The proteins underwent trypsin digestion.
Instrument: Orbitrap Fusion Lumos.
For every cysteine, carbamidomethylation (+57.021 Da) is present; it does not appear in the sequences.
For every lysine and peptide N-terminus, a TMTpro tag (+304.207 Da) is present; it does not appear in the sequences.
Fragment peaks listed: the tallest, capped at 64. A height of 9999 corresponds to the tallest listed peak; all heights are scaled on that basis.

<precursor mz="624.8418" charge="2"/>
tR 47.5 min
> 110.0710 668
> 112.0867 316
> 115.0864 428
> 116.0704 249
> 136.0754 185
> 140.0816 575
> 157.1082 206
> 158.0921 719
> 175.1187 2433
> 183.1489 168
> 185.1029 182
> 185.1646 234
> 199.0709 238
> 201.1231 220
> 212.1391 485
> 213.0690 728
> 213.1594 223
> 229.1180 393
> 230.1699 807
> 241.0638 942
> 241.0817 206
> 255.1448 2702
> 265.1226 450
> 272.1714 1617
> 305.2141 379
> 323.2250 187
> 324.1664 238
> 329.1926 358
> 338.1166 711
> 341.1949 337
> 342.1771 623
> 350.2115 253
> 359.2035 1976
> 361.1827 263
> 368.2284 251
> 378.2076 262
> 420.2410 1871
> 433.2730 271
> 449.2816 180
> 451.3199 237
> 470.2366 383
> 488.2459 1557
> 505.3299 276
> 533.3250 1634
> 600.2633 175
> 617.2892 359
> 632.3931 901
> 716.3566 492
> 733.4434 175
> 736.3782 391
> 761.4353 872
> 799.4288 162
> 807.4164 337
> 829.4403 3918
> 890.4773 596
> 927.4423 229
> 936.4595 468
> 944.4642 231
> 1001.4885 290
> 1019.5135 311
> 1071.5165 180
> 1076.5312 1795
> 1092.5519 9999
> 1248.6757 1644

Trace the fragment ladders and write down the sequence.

Given a precursor m/z of 624.8418 and a charge of 2+, the neutral mass equals 1247.669 Da.

Starting from water plus a proton (19.018), the y series reads from the C-terminus:
y1 175.1187: +156.1009 = R
y2 272.1714: +97.0527 = P
y3 359.2035: +87.0321 = S
y4 488.2459: +129.0424 = E
y5 617.2892: +129.0433 = E
y6 716.3566: +99.0674 = V
y7 829.4403: +113.0837 = L/I
From the last y ion to the intact peptide (MH+): 419.24 = D with the terminal +304.21

b ladder (N-terminus first), start = proton (1.007):
b1 420.2410: +419.2337 = D with the terminal +304.21
b2 533.3250: +113.0840 = L/I
b3 632.3931: +99.0681 = V
b4 761.4353: +129.0422 = E
b5 890.4773: +129.0420 = E
Delta (MH+ - H2O - last b): 340.19 = a gap of unknown composition

Match = DIVEESPR, mass (calc.) = 1247.668 Da. The steps do not tell L from I, so the letters chosen there are not shown by the ladders.

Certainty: 99%
Peak annotations: 829.4403 is y7 | 255.1448 is y2-17 | 175.1187 is y1 | 359.2035 is y3 | 420.2410 is b1 | 1248.6757 is p | 533.3250 is b2 | 272.1714 is y2 | 488.2459 is y4 | 632.3931 is b3 | 761.4353 is b4 | 158.0921 is y1-17 | 342.1771 is y3-17 | 890.4773 is b5 | 716.3566 is y6 | 229.1180 is internal-VE | 470.2366 is y4-18 | 305.2141 is tag ion | 617.2892 is y5 | 341.1949 is y3-18 | 112.0867 is R-17 immonium | 505.3299 is a2 | 185.1646 is internal-IV-28 | 213.1594 is internal-IV | 201.1231 is internal-VE-28 | 157.1082 is y1-18 | 600.2633 is y5-17 | 733.4434 is a4